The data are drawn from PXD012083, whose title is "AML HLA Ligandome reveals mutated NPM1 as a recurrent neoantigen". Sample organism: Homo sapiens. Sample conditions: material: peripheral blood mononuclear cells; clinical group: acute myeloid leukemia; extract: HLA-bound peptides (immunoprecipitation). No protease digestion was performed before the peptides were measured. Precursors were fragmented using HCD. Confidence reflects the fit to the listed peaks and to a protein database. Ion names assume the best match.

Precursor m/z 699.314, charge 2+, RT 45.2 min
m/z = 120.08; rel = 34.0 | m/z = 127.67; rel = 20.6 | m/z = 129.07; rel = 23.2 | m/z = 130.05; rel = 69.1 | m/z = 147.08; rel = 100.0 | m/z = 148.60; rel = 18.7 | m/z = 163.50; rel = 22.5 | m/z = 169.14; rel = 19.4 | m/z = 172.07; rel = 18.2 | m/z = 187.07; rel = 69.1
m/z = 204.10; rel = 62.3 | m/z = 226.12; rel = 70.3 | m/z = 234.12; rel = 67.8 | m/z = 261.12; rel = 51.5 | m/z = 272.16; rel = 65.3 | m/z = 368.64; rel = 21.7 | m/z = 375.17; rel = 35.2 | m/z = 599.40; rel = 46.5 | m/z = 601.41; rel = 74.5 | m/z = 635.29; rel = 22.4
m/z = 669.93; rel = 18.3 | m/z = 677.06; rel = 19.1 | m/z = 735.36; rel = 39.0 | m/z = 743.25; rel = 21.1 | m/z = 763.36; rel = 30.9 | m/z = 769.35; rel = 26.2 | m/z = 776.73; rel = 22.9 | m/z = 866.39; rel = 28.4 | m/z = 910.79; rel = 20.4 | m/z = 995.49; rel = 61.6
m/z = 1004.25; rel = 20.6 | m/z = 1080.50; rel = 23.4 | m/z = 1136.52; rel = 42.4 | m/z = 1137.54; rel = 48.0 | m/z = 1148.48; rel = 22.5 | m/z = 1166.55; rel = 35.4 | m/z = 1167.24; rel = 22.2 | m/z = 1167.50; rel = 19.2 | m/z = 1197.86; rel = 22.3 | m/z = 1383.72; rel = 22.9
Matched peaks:
| m/z | ion |
|---|---|
| 120.08 | F immonium |
| 129.07 | y(1)-18 |
| 130.05 | y(1)-17 |
| 147.08 | y(1) |
| 172.07 | int(GGG) |
| 187.07 | y(2)-17 |
| 204.10 | y(2) |
| 234.12 | a(2) |
| 261.12 | y(3) |
| 375.17 | y(5) |
| 635.29 | y(7) |
| 735.36 | a(8) |
| 763.36 | b(8) |
| 1080.50 | b(11) |
| 1136.52 | y(13) |
Suggested sequence: NFGGRSSGPYGGGGQ
Est. probability: 99%
Mods: none | Elemental formula: C58H84N20O21 | Intensity explained: 47% | Precursor neutral mass: 1396.613 Da